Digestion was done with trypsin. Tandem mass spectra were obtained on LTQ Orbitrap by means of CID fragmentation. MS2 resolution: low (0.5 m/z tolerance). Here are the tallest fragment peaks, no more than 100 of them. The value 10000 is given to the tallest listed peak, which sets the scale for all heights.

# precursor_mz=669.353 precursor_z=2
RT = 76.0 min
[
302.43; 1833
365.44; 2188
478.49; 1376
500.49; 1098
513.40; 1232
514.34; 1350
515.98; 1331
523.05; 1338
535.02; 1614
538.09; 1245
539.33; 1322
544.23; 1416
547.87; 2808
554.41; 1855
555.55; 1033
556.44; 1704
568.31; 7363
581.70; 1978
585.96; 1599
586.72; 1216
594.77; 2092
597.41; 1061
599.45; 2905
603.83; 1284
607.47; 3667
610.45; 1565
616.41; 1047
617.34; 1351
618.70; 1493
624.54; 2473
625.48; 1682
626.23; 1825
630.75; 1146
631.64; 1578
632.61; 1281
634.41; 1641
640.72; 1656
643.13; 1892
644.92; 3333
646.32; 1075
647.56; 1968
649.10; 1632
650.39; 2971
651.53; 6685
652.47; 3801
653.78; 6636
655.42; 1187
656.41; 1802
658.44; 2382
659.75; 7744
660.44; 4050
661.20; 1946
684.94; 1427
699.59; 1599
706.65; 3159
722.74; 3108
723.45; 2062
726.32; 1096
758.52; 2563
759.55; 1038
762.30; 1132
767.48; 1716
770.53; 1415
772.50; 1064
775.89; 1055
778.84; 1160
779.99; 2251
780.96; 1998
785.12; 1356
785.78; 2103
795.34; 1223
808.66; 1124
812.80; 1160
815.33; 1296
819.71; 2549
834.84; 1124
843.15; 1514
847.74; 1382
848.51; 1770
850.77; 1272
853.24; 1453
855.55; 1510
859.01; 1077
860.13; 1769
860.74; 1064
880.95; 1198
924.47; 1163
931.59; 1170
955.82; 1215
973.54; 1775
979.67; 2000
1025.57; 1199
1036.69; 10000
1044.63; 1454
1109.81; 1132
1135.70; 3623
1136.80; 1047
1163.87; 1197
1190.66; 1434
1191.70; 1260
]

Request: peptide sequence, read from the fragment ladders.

The precursor has m/z 669.353 and charge 2+, which gives a neutral mass of 1336.691 Da.

We read the y series from the C-terminus, starting from water plus a proton (19.018):
y ion 365.44: +346.42 = a gap consistent with C(+57.02) + W
y ion 478.49: +113.05 = L/I
y ion 607.47: +128.98 = E
y ion 706.65: +99.18 = V
y ion 819.71: +113.06 = L/I
y ion 979.67: +159.96 = C(+57.02)
y ion 1036.69: +57.02 = G
y ion 1135.70: +99.01 = V
MH+ - last y ion: 202.00 = a gap consistent with A + M, or D + S, or T + T

Reading from the N-terminal end, the b series starts at a proton (1.007):
b ion 302.43: +301.42 = a gap consistent with D + W
b ion 973.54: +671.11 = residues not identified by this step
b ion 1044.63: +71.09 = A
Last b -> MH+ - H2O (whole peptide): 275.06 = a gap consistent with C(+57.02) + D, or F + K/Q, or K/Q + M(+15.99)

Reading, N- to C-terminus: <202.00>VGC[Carbamidomethyl]LVELA<275.06> (unresolved stretches are given as masses). L = Leu or Ile.

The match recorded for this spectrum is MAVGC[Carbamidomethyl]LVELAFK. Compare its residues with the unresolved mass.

MA accounts for the 202.00 gap (calc. 202.078).
FK accounts for the 275.06 gap (calc. 275.163).
Peptide mass: 1336.688 Da (calculated).

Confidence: 0.99
Ions assigned: y9 (1036.69), y10²⁺ (568.31), precursor-H2O²⁺ (660.44), y5 (607.47), y10 (1135.70), y6 (706.65), y7 (819.71), y3 (365.44), y8 (979.67), b3 (302.43), b9 (973.54), b10 (1044.63), y4 (478.49), y10 13C (1136.80)